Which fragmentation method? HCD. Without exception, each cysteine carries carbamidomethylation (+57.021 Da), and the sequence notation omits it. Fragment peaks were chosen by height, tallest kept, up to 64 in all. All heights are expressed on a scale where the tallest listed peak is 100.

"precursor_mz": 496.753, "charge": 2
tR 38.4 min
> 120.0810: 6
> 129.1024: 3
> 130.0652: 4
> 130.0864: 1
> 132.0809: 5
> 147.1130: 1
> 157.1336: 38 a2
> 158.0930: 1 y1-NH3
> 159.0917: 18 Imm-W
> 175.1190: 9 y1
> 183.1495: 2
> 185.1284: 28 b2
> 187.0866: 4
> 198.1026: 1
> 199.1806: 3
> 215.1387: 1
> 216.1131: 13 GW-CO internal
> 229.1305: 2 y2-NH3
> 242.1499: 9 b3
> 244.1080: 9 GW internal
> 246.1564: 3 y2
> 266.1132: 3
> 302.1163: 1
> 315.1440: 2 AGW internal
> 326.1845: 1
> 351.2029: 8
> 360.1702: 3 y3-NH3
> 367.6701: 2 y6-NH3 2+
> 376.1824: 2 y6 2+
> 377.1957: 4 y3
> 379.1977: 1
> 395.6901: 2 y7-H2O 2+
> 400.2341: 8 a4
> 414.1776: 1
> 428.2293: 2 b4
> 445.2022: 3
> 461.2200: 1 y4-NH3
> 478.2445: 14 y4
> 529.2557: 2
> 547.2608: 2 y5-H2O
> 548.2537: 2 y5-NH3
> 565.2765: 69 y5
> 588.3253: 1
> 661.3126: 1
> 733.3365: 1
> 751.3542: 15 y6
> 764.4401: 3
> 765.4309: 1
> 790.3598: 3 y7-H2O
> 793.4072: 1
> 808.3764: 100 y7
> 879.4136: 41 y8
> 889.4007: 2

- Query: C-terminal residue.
  It is arginine (R).

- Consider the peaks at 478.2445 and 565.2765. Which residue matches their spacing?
  The match is serine (S): gap 87.0320, residue mass 87.0320.

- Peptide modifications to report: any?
  The answer is no.

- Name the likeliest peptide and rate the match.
  LAGWSTMAR (confidence 0.99)

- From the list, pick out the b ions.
  b2, b3 and b4.

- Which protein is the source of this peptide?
  Ankyrin repeat and death domain-containing protein 1A (ANKDD1A, Q495B1), residues 493 to 501.

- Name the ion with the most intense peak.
  m/z 808.3764, ion y7, the last 7 residues (GWSTMAR), charge 1+.